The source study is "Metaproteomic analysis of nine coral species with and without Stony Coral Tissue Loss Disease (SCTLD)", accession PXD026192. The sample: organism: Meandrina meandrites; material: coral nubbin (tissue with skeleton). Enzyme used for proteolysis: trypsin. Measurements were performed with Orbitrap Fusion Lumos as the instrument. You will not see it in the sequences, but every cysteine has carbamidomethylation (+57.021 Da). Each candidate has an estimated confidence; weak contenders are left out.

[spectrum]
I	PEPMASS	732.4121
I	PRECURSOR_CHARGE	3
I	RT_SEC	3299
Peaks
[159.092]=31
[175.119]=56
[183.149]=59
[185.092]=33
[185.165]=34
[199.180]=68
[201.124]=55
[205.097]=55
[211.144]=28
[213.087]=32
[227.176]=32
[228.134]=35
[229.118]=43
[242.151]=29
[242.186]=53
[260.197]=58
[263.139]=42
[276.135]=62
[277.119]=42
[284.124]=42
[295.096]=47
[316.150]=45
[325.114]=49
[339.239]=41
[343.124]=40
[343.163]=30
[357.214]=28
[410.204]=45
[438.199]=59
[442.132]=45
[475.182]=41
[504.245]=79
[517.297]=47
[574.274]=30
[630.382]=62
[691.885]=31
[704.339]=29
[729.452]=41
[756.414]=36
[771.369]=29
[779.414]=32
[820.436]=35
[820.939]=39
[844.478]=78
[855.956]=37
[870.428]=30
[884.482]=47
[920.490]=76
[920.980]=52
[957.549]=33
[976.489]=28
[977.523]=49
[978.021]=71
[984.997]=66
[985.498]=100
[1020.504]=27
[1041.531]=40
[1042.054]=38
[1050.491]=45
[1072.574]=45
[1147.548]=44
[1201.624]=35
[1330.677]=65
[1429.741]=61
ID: not identified